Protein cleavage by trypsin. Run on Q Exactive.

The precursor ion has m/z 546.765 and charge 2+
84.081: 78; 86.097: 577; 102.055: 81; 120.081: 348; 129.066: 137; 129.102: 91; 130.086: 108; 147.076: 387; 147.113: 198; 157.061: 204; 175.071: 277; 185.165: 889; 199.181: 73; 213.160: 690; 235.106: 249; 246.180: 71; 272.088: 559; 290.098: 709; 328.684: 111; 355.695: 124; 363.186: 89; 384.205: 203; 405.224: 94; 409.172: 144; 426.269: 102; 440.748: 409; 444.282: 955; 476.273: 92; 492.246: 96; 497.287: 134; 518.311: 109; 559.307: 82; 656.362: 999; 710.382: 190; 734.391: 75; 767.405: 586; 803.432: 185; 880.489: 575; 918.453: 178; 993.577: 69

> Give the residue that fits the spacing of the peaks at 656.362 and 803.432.
The distance between the peaks is 147.070, which fits the residue mass of phenylalanine (F), 147.068.

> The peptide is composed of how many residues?
10 residues.

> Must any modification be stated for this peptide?
No modification to report.

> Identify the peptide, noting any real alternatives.
SSDFPDPTVK
Est. probability: 0.99

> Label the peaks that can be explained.
656.362 is y6, 444.282 is y4, 290.098 is b3, 272.088 is b3-H2O, 147.076 is a2, 120.081 is F immonium, 175.071 is b2, 157.061 is b2-H2O, 147.113 is y1, 803.432 is y7, 918.453 is y8, 328.684 is y6 2+, 130.086 is y1-NH3, 426.269 is y4-H2O, 129.102 is y1-H2O, 559.307 is y5, 84.081 is K-NH3 immonium, 246.180 is y2
Probable second peptide in the scan: VLLGPHISEK (2+, m/z 546.82): 213.160 is b2, 363.186 is y3, 476.273 is y4, 710.382 is y6, 767.405 is y7, 880.489 is y8, 993.577 is y9